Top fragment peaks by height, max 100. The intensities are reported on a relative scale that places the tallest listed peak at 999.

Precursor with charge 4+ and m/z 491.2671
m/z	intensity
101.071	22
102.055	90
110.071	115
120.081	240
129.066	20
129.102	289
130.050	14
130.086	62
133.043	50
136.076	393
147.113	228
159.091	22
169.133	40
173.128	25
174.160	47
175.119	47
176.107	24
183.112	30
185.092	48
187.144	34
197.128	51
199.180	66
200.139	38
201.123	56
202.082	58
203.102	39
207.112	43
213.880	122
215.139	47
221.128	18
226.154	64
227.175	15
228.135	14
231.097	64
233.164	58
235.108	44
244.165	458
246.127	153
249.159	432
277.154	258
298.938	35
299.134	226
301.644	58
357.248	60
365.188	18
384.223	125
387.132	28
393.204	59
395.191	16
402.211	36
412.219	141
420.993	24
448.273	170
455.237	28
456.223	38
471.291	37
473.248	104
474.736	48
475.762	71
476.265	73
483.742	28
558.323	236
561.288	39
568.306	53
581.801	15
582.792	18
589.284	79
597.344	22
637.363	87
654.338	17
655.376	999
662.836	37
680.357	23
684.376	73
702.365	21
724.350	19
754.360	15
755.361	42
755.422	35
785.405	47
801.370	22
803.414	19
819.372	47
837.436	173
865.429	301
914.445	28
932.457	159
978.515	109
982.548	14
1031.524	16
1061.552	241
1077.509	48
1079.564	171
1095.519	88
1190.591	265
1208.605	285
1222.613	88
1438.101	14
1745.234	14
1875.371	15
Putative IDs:
* LYLSHNHLTEVPSNLPK, 0.99
PTMs: none
Elemental formula: C89H140N24O26
Monoisotopic mass: 1961.0371 Da
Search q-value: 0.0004
Measured neutral mass: 1961.039 Da
Residues the ladder does not order: L1-Y2, L3-H7
Peak labels: 147.113 [y1+] | 244.165 [y2+] | 357.248 [y3+] | 471.291 [y4+] | 558.323 [y5+] | 655.376 [y6+] | 277.154 [b2+] | 865.429 [b7+] | 978.515 [b8+] | 1079.564 [b9+] | 1208.605 [b10+] | 654.338 [b11++] | 129.102 [y1-H2O+] | 130.086 [y1-NH3+] | 226.154 [y2-H2O+] | 637.363 [y6-H2O+] | 1061.552 [b9-H2O+] | 1190.591 [b10-H2O+] | 249.159 [a2+] | 837.436 [a7+] | 169.133 [internal VP-CO] | 173.128 [internal LS-CO] | 183.112 [internal LS-H2O] | 185.092 [internal PS] | 187.144 [internal LT-CO] | 197.128 [internal VP] | 200.139 [internal NL-CO] | 201.123 [internal LS] | 202.082 [internal SN] | 203.102 [internal TE-CO] | 215.139 [internal LT] | 228.135 [internal NL] | 231.097 [internal TE] | 299.134 [internal PSN] | 412.219 [internal PSNL] | 102.055 [immonium E] | 110.071 [immonium H] | 136.076 [immonium Y]

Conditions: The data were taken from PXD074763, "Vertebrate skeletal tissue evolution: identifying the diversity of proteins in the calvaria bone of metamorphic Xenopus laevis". Sample origin: Xenopus laevis. Sample details: material: calvaria bone (frontoparietal); time: stage NF60 (metamorphic tadpole). Cleavage enzyme: trypsin. The experiment used Q Exactive HF-X as its mass spectrometer. Charge deconvolution was applied to those fragments whose charge was readable.